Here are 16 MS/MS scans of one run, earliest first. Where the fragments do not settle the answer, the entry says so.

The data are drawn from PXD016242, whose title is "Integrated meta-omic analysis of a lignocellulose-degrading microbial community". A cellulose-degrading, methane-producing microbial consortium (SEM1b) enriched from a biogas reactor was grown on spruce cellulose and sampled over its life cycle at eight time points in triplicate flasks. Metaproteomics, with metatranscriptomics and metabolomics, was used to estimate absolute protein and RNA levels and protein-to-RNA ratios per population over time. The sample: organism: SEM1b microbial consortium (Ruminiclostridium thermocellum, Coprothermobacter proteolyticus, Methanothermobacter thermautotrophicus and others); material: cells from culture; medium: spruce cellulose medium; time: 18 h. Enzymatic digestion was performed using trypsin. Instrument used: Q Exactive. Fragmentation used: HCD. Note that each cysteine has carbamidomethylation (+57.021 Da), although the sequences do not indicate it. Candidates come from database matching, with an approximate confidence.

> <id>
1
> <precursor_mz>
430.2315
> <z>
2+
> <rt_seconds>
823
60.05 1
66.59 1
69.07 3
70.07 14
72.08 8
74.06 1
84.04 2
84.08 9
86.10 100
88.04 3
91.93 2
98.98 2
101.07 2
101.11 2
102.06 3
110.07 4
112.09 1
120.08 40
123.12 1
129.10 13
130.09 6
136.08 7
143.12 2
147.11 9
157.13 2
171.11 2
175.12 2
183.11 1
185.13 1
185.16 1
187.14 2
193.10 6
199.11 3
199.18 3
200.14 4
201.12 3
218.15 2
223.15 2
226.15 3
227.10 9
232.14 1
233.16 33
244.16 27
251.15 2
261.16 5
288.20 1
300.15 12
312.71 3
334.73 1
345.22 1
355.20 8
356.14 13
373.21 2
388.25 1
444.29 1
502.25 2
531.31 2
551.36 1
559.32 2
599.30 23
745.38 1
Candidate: IFPEEPK
Confidence in the match: 80%
Fragment ions:
Imm-L/I 86.10
Imm-F 120.08
a2 233.16
y2 244.16
y5 599.30
Imm-P 70.07
PEE internal 356.14
y1-H2O 129.10
y5++ 300.15
y1 147.11
Imm-K-NH3 84.08
PE internal 227.10
y3-H2O 355.20
y1-NH3 130.09
b2 261.16
Imm-E 102.06
y2-H2O 226.15
PE-CO internal 199.11
y4 502.25
y3 373.21
Imm-E-H2O 84.04
Imm-K 101.11

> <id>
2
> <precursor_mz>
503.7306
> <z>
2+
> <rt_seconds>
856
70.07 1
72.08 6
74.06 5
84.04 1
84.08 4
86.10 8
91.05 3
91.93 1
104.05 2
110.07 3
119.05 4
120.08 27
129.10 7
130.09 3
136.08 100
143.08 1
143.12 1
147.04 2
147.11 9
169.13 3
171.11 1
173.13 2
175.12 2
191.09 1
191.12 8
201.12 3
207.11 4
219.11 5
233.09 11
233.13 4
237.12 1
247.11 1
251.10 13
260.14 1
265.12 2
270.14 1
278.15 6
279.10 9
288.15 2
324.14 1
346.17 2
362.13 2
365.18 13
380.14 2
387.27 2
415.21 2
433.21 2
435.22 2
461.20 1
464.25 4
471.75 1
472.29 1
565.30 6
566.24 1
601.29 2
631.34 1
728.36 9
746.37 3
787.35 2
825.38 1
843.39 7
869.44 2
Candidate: YDYTVSMK
Confidence in the match: 99%
Fragment ions:
Imm-Y 136.08
a2 251.10
y3 365.18
y1 147.11
b2 279.10
y6 728.36
y1-H2O 129.10
y7 843.39
y2 278.15
y5 565.30
Imm-V 72.08
Imm-T 74.06
Imm-K-NH3 84.08
y4 464.25
y1-NH3 130.09
TV internal 201.12
DYT-H2O internal 362.13
DYT internal 380.14
Imm-M 104.05
TVS internal 288.15
YT internal 265.12
TV-CO internal 173.13
YT-H2O internal 247.11
TVS-H2O internal 270.14
y7-H2O 825.38
y2-H2O 260.14
YT-CO internal 237.12

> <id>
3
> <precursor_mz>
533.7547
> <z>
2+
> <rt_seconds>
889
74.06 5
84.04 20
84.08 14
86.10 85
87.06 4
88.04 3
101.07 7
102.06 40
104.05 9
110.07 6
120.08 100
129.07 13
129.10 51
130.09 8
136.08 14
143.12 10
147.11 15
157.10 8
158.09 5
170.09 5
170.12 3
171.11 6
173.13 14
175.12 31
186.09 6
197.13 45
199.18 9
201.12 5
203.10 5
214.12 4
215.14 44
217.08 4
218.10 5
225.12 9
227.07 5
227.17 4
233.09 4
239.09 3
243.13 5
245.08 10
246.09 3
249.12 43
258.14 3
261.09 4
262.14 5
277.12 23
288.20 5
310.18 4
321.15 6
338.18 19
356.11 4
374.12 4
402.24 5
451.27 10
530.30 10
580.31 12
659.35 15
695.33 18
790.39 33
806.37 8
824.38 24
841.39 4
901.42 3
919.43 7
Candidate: FEMEQNLR
Confidence in the match: 98%
Fragment ions:
Imm-F 120.08
Imm-L/I 86.10
a2 249.12
Imm-E 102.06
y6 790.39
y1 175.12
b2 277.12
Imm-E-H2O 84.04
y5 659.35
y4 530.30
Imm-M 104.05
Imm-Q 101.07
y7 919.43
y2 288.20
y1-NH3 158.09
y3 402.24
Imm-N 87.06
EM-CO internal 233.09
EM internal 261.09
y7-H2O 901.42
Probably co-isolated: EIEDEIYR, 2+, precursor 533.76. Ions: b2 243.13, y2 338.18, y3 451.27, y4 580.31, y5 695.33, y6 824.38

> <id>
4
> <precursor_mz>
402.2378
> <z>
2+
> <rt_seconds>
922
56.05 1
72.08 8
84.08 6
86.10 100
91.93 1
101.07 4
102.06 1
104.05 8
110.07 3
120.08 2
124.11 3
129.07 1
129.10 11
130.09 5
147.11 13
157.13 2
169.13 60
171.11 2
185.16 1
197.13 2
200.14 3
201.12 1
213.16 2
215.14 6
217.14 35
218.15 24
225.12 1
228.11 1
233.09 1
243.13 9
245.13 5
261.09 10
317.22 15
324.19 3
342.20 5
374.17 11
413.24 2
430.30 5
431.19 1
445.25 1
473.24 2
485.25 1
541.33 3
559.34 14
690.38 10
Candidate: LMEIVAK
Confidence in the match: 95%
Fragment ions:
Imm-L/I 86.10
a2 217.14
y2 218.15
y3 317.22
y5 559.34
y1 147.11
b3 374.17
y1-H2O 129.10
ME internal 261.09
y6 690.38
EI internal 243.13
Imm-V 72.08
Imm-M 104.05
EI-CO internal 215.14
Imm-K-NH3 84.08
b2 245.13
y1-NH3 130.09
y4 430.30
EIV internal 342.20
y2-H2O 200.14
EIV-H2O internal 324.19
y5-H2O 541.33
MEIV internal 473.24
IV internal 213.16
VA internal 171.11
EIVA internal 413.24
EI-H2O internal 225.12
ME-CO internal 233.09
IV-CO internal 185.16
Imm-E 102.06
y2-NH3 201.12

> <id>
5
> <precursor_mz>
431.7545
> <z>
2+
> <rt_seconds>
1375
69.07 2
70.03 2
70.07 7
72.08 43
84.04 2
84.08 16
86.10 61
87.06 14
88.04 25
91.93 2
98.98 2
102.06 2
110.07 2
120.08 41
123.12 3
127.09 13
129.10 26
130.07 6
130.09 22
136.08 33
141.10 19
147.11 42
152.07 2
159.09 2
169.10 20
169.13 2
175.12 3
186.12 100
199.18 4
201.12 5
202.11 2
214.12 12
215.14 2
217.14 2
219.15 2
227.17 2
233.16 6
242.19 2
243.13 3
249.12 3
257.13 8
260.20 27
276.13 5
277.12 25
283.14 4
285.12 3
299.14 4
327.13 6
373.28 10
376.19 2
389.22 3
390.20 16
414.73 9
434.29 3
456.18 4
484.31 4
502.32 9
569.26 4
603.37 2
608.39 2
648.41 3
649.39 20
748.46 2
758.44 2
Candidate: no reliable match

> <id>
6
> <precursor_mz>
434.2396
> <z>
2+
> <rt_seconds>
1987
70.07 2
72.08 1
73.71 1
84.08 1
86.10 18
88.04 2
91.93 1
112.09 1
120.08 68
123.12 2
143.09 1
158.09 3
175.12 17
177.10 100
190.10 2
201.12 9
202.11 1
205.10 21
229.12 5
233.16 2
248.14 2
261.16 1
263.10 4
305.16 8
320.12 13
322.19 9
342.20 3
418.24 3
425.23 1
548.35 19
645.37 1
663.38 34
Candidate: GFDILFR
Confidence in the match: 45%
Other contenders: GFDIIFR (10%)
The I/L forms fit the peaks equally well.
Fragment ions (top candidate):
a2 177.10
Imm-F 120.08
y5 663.38
b2 205.10
y4 548.35
Imm-L/I 86.10
y1 175.12
b3 320.12
y2 322.19
DI-CO internal 201.12
y2-NH3 305.16
DI internal 229.12
FD internal 263.10
y1-NH3 158.09
DIL internal 342.20
y3-NH3 418.24
LF-CO internal 233.16
Imm-D 88.04
Imm-R-NH3 112.09
LF internal 261.16
y5-H2O 645.37
precursor-H2O++ 425.23

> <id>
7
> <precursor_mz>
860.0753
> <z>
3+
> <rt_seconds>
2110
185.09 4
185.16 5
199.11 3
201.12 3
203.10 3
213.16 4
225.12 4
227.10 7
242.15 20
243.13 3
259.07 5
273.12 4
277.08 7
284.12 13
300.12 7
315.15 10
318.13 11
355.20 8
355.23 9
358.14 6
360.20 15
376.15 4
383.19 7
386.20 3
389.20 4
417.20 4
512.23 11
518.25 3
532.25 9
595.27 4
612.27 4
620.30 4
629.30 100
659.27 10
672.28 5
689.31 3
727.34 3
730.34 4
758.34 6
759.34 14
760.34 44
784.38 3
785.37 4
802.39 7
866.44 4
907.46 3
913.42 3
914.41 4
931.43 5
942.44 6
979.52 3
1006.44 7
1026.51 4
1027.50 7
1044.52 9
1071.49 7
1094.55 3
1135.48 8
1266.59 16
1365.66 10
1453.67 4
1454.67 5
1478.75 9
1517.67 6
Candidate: no reliable match
Part of the spectrum fits: IQLVGDDLFVTNTER, 2+, precursor 860.45. Ions: b2 242.15, b3 355.23, y5 620.30, y7 866.44, y8 979.52, y9 1094.55, y11 1266.59, y12 1365.66, y13 1478.75

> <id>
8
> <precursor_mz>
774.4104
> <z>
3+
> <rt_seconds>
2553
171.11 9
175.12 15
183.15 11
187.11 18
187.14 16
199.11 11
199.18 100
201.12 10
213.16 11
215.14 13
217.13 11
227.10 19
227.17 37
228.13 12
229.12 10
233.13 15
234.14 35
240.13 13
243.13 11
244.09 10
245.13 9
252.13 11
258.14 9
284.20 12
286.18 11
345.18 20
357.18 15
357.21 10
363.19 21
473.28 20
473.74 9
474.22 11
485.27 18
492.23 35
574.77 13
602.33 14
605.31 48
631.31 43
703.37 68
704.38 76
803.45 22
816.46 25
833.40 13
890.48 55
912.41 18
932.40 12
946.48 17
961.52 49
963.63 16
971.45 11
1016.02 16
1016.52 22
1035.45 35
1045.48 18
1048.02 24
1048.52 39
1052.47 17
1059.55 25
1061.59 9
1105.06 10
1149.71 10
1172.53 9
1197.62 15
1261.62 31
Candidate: no reliable match

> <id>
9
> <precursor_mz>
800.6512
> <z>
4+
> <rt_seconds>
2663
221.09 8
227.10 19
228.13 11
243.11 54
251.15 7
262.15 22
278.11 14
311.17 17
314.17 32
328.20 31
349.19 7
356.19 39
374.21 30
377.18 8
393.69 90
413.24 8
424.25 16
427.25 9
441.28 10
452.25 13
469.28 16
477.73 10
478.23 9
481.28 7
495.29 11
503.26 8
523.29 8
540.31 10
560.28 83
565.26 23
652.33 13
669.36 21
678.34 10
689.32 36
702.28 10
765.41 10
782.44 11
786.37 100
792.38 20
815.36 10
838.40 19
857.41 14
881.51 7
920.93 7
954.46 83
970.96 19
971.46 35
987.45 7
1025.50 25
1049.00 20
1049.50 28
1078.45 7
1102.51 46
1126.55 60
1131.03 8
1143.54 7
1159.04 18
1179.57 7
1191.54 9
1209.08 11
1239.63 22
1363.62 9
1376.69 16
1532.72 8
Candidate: not identified
Part of the spectrum fits: AVGGTLISGEVNTVFYNISTDSR, 3+, precursor 800.74. Ions: b3 228.13, y2 262.15, y3 377.18, y5 565.26, y6 678.34, y7 792.38, y9 1102.51

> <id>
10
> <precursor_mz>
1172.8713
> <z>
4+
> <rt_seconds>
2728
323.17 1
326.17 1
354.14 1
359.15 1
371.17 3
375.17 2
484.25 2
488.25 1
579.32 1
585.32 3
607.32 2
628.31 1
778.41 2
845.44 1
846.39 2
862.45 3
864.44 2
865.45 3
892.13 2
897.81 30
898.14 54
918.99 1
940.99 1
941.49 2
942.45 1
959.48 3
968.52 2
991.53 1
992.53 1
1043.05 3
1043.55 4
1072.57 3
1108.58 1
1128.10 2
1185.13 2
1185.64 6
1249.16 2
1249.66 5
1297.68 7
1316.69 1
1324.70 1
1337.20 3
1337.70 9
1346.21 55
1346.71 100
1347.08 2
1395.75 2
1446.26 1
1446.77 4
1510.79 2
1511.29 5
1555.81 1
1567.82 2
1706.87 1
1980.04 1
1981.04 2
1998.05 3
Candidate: none found

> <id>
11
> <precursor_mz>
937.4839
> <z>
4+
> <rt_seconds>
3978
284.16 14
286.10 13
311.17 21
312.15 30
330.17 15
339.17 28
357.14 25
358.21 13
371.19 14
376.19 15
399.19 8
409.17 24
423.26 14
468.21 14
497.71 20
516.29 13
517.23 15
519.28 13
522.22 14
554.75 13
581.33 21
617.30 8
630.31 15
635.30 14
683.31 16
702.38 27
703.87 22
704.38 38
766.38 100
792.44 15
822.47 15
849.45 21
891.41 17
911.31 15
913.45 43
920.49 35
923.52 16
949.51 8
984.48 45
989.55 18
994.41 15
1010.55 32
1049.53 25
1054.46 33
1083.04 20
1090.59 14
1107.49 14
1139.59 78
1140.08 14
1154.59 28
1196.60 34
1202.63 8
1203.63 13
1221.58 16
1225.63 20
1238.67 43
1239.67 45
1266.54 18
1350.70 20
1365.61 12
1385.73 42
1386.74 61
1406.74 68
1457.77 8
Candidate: none found
Part of the spectrum fits: QLEYLDEYPDVVFACCGGGSNFAGIAFPFLM(ox)DK, 4+, precursor 937.43. Ions: b3 371.19, y3 409.17, y6 766.38, b7 891.41, y7 913.45, y10 1154.59, y11 1225.63

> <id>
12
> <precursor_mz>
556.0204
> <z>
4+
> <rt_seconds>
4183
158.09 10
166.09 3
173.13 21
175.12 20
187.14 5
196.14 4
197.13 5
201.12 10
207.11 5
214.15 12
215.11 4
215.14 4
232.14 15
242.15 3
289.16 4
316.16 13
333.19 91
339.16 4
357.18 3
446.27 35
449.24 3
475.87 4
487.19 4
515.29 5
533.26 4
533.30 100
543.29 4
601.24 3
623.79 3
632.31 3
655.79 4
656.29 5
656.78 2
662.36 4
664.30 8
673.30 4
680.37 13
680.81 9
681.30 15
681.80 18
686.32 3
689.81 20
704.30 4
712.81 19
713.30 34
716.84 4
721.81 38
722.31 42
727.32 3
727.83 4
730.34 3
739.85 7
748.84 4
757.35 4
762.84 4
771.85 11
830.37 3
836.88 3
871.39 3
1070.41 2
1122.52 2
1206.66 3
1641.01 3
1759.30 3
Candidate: unassigned

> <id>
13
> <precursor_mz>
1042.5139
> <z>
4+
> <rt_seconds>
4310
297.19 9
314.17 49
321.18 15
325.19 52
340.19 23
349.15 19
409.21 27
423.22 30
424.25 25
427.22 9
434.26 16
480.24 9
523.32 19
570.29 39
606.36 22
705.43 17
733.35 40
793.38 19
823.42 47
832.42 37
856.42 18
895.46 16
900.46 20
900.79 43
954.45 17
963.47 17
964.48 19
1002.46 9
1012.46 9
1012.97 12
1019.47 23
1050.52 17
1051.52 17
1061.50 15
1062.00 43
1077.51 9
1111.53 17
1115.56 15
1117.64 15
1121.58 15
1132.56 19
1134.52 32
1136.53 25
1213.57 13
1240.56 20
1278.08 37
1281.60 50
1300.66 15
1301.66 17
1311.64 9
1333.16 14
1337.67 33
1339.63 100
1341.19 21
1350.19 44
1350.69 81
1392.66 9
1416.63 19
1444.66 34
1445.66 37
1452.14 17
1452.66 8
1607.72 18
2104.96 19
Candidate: none found
Part of the spectrum fits: AMEGTVLAHTDGGVPNLVVTVPELSAYYFGNMVYFFEK, 4+, precursor 1042.26. Ions: y3 423.22, y4 570.29, y7 963.47, y8 1077.51, y9 1134.52, b13 1240.56, y10 1281.60, b14 1339.63, y11 1444.66, y12 1607.72

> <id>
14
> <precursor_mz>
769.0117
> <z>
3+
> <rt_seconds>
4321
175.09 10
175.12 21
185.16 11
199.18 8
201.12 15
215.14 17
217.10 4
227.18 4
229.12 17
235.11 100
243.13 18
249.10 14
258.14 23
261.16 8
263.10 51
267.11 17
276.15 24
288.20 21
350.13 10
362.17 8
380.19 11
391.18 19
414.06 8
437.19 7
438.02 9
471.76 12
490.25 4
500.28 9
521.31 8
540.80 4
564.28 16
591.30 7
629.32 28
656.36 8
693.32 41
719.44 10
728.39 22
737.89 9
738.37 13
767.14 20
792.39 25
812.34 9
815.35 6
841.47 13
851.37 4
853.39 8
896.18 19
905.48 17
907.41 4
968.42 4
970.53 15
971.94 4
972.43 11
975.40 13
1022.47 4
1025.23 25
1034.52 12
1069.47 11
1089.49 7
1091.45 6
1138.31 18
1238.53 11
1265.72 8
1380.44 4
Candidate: not identified

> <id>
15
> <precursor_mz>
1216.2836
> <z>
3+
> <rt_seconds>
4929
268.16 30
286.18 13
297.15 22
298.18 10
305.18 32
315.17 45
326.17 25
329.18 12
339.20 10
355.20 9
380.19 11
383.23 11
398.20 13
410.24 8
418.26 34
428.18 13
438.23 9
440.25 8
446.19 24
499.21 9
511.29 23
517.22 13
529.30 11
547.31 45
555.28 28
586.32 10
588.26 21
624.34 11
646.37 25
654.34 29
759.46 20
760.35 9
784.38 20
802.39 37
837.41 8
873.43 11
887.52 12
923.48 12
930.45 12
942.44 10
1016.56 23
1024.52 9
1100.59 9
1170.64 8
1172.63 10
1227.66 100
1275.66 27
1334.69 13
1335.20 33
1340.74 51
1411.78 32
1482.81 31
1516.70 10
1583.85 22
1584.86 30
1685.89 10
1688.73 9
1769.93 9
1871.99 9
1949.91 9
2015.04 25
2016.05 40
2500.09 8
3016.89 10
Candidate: unassigned

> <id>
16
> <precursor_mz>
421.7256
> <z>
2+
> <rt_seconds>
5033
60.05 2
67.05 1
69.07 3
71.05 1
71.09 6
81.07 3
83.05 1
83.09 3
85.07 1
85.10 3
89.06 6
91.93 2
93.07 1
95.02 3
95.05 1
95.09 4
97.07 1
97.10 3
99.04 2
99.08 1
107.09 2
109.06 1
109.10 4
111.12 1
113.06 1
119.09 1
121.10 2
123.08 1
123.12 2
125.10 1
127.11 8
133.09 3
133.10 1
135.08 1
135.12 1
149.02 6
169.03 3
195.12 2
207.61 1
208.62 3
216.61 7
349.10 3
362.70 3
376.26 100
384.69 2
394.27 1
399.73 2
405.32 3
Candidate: none found